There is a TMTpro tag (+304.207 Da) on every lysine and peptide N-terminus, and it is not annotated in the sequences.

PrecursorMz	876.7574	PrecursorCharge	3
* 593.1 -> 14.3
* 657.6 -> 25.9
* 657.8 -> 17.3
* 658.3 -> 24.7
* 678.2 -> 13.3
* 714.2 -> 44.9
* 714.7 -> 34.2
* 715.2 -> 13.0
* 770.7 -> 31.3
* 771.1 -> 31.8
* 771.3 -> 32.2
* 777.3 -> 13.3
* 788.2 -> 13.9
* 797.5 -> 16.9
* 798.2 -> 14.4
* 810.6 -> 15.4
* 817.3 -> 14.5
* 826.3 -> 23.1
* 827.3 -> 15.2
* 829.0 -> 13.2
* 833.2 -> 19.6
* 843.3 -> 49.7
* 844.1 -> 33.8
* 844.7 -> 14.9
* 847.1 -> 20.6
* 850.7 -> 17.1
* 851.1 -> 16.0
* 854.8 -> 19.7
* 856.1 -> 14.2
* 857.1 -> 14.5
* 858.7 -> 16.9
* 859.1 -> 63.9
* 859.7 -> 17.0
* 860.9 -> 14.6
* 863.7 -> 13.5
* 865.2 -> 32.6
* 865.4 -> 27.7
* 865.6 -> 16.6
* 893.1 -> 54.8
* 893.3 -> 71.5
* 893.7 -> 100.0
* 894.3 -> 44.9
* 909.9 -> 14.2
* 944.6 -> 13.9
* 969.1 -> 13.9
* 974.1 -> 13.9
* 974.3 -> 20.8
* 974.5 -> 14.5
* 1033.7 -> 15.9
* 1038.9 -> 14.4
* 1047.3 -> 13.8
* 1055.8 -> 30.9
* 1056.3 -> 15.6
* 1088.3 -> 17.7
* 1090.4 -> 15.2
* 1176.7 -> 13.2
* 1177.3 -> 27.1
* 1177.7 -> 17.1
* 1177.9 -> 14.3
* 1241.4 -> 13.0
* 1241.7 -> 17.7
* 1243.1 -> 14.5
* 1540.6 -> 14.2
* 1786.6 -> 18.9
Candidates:
  EQQNAFYEILNMPNLNEEQ (60%)
Peak identities:
714.2  b9++
771.3  b10++
826.3  y7-NH3+
827.3  y7-NH3+ iso1
843.3  y7+
844.1  y7+ iso1
893.7  b12++
974.3  y8+
1055.8  b15++
1088.3  y9+
1177.3  b17++
1241.7  b18++
1540.6  b10+

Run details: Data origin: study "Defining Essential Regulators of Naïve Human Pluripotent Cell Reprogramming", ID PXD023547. Sample species: Homo sapiens. Sample details: material: pluripotent stem cell chromatin; extract: anti-PCGF3+5 chromatin immunoprecipitation (RIME). The protease used was trypsin. The spectra come from Orbitrap Fusion Lumos, and fragmentation was by CID. Low-resolution MS/MS; allow 0.5 m/z on fragment masses.